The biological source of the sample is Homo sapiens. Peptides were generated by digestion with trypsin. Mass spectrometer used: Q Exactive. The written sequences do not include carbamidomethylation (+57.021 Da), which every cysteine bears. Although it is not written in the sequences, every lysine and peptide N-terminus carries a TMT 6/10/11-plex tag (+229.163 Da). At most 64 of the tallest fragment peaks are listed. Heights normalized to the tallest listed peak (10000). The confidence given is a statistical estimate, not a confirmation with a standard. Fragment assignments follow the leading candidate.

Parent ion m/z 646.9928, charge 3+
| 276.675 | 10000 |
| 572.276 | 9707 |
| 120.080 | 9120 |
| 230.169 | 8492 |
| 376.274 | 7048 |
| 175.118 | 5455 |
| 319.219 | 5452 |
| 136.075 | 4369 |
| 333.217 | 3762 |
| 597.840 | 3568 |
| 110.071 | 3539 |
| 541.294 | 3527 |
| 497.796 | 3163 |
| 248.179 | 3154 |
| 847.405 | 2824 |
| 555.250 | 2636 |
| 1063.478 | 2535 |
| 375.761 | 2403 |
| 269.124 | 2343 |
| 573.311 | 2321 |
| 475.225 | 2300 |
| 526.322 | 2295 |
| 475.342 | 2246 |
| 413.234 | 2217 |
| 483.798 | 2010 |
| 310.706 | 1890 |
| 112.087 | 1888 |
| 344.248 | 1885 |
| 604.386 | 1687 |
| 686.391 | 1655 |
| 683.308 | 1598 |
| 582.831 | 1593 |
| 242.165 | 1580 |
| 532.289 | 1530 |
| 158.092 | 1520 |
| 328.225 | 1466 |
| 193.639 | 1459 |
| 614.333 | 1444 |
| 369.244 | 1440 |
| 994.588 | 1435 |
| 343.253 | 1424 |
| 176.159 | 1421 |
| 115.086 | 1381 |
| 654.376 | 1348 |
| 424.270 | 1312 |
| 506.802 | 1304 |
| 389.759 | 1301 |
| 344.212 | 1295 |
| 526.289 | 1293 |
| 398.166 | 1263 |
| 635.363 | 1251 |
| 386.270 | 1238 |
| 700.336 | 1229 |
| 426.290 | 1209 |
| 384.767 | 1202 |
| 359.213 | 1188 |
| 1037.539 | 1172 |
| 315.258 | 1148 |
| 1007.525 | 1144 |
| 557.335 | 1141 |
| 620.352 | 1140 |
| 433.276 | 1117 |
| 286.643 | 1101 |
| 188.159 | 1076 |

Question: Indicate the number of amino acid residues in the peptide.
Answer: It contains 14 residues.

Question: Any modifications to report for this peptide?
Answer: Yes. Modification entry: phosphorylation on S3.

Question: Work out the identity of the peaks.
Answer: 112.09 = imm. R-NH3; 120.08 = imm. F; 158.09 = y(1)-NH3; 175.12 = y(1); 193.64 = b(1)²⁺; 230.17 = whole tag; 242.17 = b(2)²⁺; 269.12 = internal PGN; 276.68 = b(3)-H3PO4²⁺; 286.64 = y(5)²⁺; 333.22 = b(4)-H3PO4²⁺; 386.27 = b(1); 389.76 = b(5)-H3PO4²⁺; 398.17 = internal PGNE; 433.28 = b(6)-H3PO4²⁺; 475.23 = y(4); 497.80 = b(7)-H3PO4²⁺; 555.25 = y(5)-NH3; 572.28 = y(5); 614.33 = precursor-H3PO4³⁺; 635.36 = b(9)-H3PO4²⁺; 683.31 = y(6)-NH3; 700.34 = y(6); 847.41 = y(7); 994.59 = b(7)-H3PO4; 1063.48 = y(9)

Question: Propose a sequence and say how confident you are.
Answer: RPS[Phospho]LLSEFQPGNER
Match probability: 99%

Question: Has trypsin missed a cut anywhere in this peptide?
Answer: No missed sites.

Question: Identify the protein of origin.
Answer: Nuclear receptor corepressor 2 (NCOR2, Q9Y618), residues 65 to 78.

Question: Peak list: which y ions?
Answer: y1, y4, y5, y6, y7 and y9.